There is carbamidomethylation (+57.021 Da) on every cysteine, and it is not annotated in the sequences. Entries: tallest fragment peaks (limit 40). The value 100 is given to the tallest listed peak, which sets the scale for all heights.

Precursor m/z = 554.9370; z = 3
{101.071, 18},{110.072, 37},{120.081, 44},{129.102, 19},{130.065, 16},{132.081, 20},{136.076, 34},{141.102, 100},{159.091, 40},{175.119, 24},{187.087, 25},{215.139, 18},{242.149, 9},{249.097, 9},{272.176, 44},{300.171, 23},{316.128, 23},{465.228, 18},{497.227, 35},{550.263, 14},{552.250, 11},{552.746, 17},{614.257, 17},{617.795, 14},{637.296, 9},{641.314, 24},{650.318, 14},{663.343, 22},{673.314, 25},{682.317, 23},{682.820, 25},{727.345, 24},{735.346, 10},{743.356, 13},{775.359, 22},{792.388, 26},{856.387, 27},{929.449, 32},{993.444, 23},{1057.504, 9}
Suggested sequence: LWELQHEIEM[Oxidation]YR, 0.99
PTMs: oxidation on M10; Precursor mass error: +1.2 ppm; Bonds covered: 8 of 11; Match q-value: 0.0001; Protein match: Fatty-acid amide hydrolase 1 (Faah, O08914); Position in protein: 444-455
What each peak is:
imm(Q) 101.071
imm(H) 110.072
imm(Y) 136.076
imm(W) 159.091
y1 175.119
internal LQ 242.149
a2 272.176
b2 300.171
internal WE 316.128
y7-CH4SO²⁺ 465.228
y7²⁺ 497.227
y4-CH4SO 550.263
y8-H2O²⁺ 552.250
y8-NH3²⁺ 552.746
y4 614.257
y9²⁺ 617.795
y10-CH4SO²⁺ 650.318
y5-CH4SO 663.343
y10-H2O²⁺ 673.314
y10²⁺ 682.317
y10²⁺+i 682.820
y5 727.345
y11-CH4SO²⁺ 743.356
y11²⁺ 775.359
y6-CH4SO 792.388
y6 856.387
y7-CH4SO 929.449
y7 993.444
y8-CH4SO 1057.504

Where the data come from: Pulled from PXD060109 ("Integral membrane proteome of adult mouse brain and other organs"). The sample was taken from Mus musculus. Sample conditions: genotype: wild type; material: intestine; extract: integral membrane fraction (carbonate-extracted); time: adult. Protein digestion was performed with trypsin.